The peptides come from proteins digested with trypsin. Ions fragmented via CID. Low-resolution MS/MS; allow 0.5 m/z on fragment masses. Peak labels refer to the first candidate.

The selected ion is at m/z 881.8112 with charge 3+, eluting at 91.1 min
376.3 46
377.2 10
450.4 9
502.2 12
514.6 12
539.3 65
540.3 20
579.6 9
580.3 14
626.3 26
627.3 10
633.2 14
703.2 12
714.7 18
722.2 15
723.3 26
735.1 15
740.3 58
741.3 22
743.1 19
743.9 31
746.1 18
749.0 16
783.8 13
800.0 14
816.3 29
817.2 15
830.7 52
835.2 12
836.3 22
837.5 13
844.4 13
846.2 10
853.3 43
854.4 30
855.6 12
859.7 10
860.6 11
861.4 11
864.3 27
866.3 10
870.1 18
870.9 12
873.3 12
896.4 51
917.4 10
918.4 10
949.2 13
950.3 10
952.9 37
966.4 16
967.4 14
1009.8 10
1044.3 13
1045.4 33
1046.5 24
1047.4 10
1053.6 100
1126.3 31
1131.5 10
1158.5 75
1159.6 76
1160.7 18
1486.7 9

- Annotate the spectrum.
  y(1)+ +K(+229.16) at 376.3, y(2)+ +Y at 539.3, y(3)+ +S at 626.3, y(4)+ +N at 740.3, y(5)+ +L at 853.3, y(6)+ +I at 966.4, y(12)++ at 800.0, y(13)++ +Q at 864.3, y(17)++ at 1126.3, b(3)+ +(+229.16)-YFY at 703.2, b(4)+ +L at 816.3, b(5)+ +T at 917.4, b(6)+ +Q at 1045.4, b(7)+ +L at 1158.5, b(10)++ +PDG at 714.7, b(13)++ +SYI at 896.4, b(14)++ +L at 952.9, b(15)++ +N at 1009.8, y(4)-H2O+ at 722.2, y(4)-NH3+ at 723.3, b(11)-H2O++ at 749.0, y(1)+ 13C at 377.2, y(3)+ 13C at 627.3, y(4)+ 13C at 741.3, b(4)+ 13C at 817.2, y(5)+ 13C at 854.4, b(6)+ 13C at 1046.5

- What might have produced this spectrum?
  (+229.16)-YFYLTQLPDGSYILNSYK(+229.16)
Match probability: 99%

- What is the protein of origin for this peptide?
  Dedicator of cytokinesis protein 11 (DOCK11, Q5JSL3), residues 192 to 209.

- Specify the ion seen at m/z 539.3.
  Peak at m/z 539.3, assigned y(2)+: the last 2 residues (YK), charge 1+.